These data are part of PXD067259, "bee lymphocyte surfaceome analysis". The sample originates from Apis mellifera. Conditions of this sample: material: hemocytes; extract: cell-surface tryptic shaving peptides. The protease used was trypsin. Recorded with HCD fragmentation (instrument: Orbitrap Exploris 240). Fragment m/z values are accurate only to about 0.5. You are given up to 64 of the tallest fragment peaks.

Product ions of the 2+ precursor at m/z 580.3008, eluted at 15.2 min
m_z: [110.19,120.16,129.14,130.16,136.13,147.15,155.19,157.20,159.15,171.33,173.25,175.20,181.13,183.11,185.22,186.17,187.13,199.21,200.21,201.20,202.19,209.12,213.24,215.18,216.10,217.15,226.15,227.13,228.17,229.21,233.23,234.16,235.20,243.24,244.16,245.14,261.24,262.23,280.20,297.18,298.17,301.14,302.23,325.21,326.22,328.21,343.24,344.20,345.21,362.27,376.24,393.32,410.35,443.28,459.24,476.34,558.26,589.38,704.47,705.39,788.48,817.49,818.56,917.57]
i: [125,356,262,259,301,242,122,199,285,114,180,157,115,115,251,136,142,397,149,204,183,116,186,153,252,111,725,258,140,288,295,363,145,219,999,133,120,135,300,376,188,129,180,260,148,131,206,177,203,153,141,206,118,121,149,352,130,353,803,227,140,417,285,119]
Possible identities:
  ENVIDLNQSK, 0.99
Mods: none; Chemical formula: C48H82N14O19; Theoretical neutral mass: 1158.5881 Da; Mass error: -0.9 ppm; Bond coverage: 8 of 9; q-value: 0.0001; Protein's organism: Apis mellifera; Order taken from the database: E1-N2
Marked peaks:
129.14	y1-18
147.15	y1
216.10	a2
226.15	b2-18
234.16	y2
244.16	b2
325.21	b3-18
343.24	b3
345.21	y3-17
362.27	y3
476.34	y4
589.38	y5
704.47	y6
705.39	y6 isotope
817.49	y7
818.56	y7 isotope